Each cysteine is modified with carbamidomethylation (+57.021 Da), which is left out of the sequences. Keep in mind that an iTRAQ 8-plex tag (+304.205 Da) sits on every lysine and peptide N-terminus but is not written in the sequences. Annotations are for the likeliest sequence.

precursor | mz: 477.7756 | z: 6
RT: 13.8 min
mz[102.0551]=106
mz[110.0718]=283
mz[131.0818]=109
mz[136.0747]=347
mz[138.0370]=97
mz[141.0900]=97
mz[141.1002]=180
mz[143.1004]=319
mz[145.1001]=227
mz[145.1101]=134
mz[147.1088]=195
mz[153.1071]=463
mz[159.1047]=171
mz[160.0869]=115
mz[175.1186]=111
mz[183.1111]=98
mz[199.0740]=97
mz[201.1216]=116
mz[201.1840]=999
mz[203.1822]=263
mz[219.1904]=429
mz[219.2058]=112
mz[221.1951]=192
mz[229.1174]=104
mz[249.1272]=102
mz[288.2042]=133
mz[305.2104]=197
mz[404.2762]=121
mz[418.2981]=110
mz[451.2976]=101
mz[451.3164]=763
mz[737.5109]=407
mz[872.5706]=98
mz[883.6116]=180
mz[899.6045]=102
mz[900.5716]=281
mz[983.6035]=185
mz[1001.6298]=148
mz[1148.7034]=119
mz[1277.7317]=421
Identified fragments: y1 (451.3164) | b5 (1277.7317) | b1 (737.5109) | immonium Y (136.0747) | b2 (900.5716) | intact tag (305.2104) | b3-H2O (983.6035) | y2 (883.6116) | b3 (1001.6298) | b4 (1148.7034) | immonium E (102.0551) | a2 (872.5706)
Top candidate: KYTFEVESADAEKK
Estimated probability: 99%
Mods: only the fixed ones; Precursor mass error: -5.5 ppm; Backbone bonds with an ion: 7 of 13; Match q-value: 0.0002; Precursor neutral mass: 2860.610 Da

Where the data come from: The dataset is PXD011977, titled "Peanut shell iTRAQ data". The sample was prepared from Arachis hypogaea. Conditions of this sample: run type: fraction series; material: shell; extract: high-pH reversed-phase peptide fraction; itraq channels: mixed treatment conditions. Enzyme: trypsin. MS instrument: TripleTOF 5600.